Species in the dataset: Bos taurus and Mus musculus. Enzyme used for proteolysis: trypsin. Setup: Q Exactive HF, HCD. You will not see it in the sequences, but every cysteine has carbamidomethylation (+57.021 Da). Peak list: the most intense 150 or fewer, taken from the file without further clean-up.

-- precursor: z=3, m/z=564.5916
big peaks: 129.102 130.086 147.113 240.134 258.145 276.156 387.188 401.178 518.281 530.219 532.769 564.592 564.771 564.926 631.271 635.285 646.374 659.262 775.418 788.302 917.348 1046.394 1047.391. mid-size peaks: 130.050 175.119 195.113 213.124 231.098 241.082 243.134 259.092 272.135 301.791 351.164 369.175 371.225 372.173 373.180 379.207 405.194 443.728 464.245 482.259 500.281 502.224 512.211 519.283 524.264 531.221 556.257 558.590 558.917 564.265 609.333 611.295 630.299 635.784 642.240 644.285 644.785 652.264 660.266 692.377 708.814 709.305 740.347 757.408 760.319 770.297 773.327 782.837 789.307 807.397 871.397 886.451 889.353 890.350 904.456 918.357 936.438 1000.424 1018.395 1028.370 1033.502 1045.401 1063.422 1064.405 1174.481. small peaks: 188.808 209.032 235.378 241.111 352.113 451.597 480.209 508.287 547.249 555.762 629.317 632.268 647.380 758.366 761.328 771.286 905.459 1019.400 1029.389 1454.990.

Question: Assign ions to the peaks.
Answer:
mz,ion
129.102,y1-H2O
130.086,y1-NH3
147.113,y1
231.098,internal EE-CO
241.082,internal EE-H2O
243.134,internal LE
258.145,y2-H2O
259.092,internal EE
272.135,b2
276.156,y2
371.225,internal EKL
372.173,internal LEE
373.180,a3
379.207,y6-H2O(2+)
387.188,y3-H2O
401.178,b3
405.194,y3
443.728,y7-H2O(2+)
502.224,a4
512.211,b4-H2O
518.281,y4
519.283,y4 iso1
530.219,b4
531.221,b4 iso1
558.590,precursor-H2O(3+)
558.917,precursor-NH3(3+)
564.592,precursor(3+)
564.926,precursor(3+) iso1
631.271,a5
632.268,a5 iso1
635.285,b10-H2O(2+)
635.784,b10-H2O(2+) iso1
642.240,b5-NH3
644.285,b10(2+)
644.785,b10(2+) iso1
646.374,y5
647.380,y5 iso1
659.262,b5
660.266,b5 iso1
708.814,b11(2+)
757.408,y6-H2O
770.297,b6-H2O
771.286,b6-NH3
773.327,b12(2+)
775.418,y6
788.302,b6
789.307,b6 iso1
886.451,y7-H2O
889.353,a7
890.350,a7 iso1
904.456,y7
905.459,y7 iso1
917.348,b7
918.357,b7 iso1
1018.395,a8
1019.400,a8 iso1
1028.370,b8-H2O
1033.502,y8
1046.394,b8
1047.391,b8 iso1
1174.481,b9

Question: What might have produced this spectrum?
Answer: RDEEEEEEKLEEK
P(correct): 99%

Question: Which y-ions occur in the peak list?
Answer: y1, y2, y3, y4, y5, y6, y7 and y8.

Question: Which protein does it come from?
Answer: Calnexin (Canx, P35564, Mus musculus), residues 538 to 550.